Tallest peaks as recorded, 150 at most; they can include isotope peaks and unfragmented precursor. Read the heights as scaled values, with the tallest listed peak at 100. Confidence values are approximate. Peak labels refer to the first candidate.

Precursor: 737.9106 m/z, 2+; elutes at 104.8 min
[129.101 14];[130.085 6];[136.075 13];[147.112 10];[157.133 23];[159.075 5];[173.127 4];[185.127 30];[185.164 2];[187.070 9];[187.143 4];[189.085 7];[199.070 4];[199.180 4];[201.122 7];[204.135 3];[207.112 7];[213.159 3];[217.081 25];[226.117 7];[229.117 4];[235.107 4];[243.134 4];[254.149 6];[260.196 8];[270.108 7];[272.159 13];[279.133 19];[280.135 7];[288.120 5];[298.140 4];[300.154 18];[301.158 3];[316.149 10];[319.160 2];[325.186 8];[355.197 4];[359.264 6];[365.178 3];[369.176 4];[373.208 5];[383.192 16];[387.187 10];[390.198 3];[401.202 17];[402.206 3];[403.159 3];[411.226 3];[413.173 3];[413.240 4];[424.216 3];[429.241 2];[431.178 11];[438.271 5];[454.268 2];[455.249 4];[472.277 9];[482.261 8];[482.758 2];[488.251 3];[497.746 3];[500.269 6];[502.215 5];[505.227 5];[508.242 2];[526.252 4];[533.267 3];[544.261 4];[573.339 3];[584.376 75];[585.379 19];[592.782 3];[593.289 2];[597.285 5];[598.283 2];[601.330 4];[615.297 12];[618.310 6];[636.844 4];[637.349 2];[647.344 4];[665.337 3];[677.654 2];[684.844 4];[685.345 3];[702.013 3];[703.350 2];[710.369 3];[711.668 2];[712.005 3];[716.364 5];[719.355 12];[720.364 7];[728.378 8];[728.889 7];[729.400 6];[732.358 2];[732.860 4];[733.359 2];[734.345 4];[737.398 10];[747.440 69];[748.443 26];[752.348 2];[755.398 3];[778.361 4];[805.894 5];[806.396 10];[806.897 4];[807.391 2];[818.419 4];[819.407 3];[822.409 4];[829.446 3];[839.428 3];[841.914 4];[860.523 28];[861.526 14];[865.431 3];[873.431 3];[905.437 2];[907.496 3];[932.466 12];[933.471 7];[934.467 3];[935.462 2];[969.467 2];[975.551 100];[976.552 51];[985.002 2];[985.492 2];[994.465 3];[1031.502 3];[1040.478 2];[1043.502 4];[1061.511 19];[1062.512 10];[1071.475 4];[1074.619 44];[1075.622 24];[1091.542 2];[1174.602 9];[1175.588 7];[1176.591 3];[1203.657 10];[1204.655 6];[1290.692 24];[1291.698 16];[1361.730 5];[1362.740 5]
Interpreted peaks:
147.112,y1 +K
260.196,y2 +L
359.264,y3 +V
584.376,y5 +PQ
747.440,y6 +Y
860.523,y7 +I
975.551,y8 +D
1074.619,y9 +V
1203.657,y10 +E
1290.692,y11 +S
1361.730,y12 +A
185.127,b2 +LA
272.159,b3 +S
401.202,b4 +E
500.269,b5 +V
615.297,b6 +D
728.378,b7 +I
129.101,y1-H2O
130.085,y1-NH3
636.844,y11-H2O++
254.149,b3-H2O
383.192,b4-H2O
482.261,b5-H2O
597.285,b6-H2O
710.369,b7-H2O
873.431,b8-H2O
157.133,a2
373.208,a4
472.277,a5
729.400,precursor-NH3++
159.075,int. AS
185.164,int. VL-CO
189.085,int. SE-CO
199.070,int. SE-H2O
201.122,int. EV-CO
213.159,int. VL
217.081,int. SE
226.117,int. PQ
229.117,int. EV
270.108,int. ASE-H2O
288.120,int. ASE
298.140,int. SEV-H2O
316.149,int. SEV
325.186,int. PQV
387.187,int. ASEV
431.178,int. SEVD
438.271,int. PQVL
488.251,int. YPQV
136.075,Y immonium
402.206,b4 isotope
585.379,y5 isotope
598.283,b6-H2O isotope
637.349,y11-H2O++ isotope
748.443,y6 isotope
861.526,y7 isotope
976.552,y8 isotope
1075.622,y9 isotope
1204.655,y10 isotope
1291.698,y11 isotope
1362.740,y12 isotope
Possible sequences:
- LASEVDIYPQVLK	very high
Elemental formula: C68H111N15O21
Mass error: -0.8 ppm
Intensity explained: 68%
Organism: Enterocloster hominis
Precursor neutral mass: 1473.807 Da
Order taken from the database: P9-Q10
Apparently also in the isolation window: DALLENVTLDADGK, 2+, precursor 737.38. Ions: b2 187.070, y2 204.135, b3 300.154, y3 319.160, y4 390.198, b4 413.240, y5 505.227, y6 618.310, y7 719.355, y8 818.419, y9 932.466, y10 1061.511

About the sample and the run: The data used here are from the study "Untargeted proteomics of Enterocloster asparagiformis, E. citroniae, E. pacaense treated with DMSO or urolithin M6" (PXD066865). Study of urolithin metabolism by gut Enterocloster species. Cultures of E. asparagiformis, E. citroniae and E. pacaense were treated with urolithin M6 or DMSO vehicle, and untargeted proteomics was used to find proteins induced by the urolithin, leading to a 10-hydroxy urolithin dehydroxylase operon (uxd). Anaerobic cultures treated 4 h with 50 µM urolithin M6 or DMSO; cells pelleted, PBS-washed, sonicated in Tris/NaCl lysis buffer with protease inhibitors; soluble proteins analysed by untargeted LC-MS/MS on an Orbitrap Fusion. Sample conditions: material: cell lysate; treatment: vehicle (DMSO); time: 4 h. Digestion was done with trypsin. Analysis was carried out on Orbitrap Fusion.